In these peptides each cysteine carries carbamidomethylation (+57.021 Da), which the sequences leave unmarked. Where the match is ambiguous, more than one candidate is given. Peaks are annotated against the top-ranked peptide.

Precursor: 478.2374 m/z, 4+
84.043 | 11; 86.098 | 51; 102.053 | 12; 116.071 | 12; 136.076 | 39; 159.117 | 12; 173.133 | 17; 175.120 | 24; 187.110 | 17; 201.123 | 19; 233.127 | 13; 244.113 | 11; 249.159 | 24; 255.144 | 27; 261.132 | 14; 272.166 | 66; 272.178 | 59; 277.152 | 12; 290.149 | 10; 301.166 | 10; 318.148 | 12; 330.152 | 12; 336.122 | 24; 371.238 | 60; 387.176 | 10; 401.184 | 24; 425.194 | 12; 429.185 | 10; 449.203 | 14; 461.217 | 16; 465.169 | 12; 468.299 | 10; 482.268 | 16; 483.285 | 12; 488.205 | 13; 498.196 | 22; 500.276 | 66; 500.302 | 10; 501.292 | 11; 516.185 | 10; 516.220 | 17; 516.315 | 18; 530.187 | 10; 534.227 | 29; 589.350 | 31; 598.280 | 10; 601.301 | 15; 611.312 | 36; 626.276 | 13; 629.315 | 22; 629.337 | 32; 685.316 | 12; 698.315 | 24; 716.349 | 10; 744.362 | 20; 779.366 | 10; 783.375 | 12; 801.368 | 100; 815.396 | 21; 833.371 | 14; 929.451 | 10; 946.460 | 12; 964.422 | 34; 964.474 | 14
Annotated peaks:
84.04 imm. E-H2O
86.10 imm. L/I
102.05 a1
136.08 imm. Y
175.12 y1
201.12 internal-SI
249.16 internal-LY-CO
255.14 y2-NH3
272.17 y2
277.15 internal-LY
371.24 y3
401.18 y7(2+)
429.19 b4-H2O
482.27 y4-H2O
500.28 y4
534.23 b5
611.31 y5-H2O
629.32 y5
744.36 y6
783.38 y7-H2O
801.37 y7
815.40 b8-H2O
964.42 y8
Leading candidate: EGPYSISVLYGDEEVPR, probability 99%
Mods: none
Chemical formula: C85H128N20O30
Monoisotopic mass: 1908.9105 Da
Precursor error: +5.2 ppm
Share of listed intensity explained: 54%
Bond coverage: 9 of 16
Protein: Filamin-A (FLNA, P21333)
Protein positions: 1516-1532
Species: Homo sapiens
Neutral mass: 1908.920 Da
Order not fixed by the main ion series: E1-S5, I6-L9

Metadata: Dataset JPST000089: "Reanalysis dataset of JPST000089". The sample analysed here came from Homo sapiens. Peptides were identified with three search engines combined by a search-engine-independent score at 1% false discovery rate. Runs appear to be repeated analyses of one cell line without experimental groups. Sample conditions: strain: TIG-120; material: dermal fibroblast cells. The protease here was trypsin. Mass spectrometer used: TripleTOF 5600.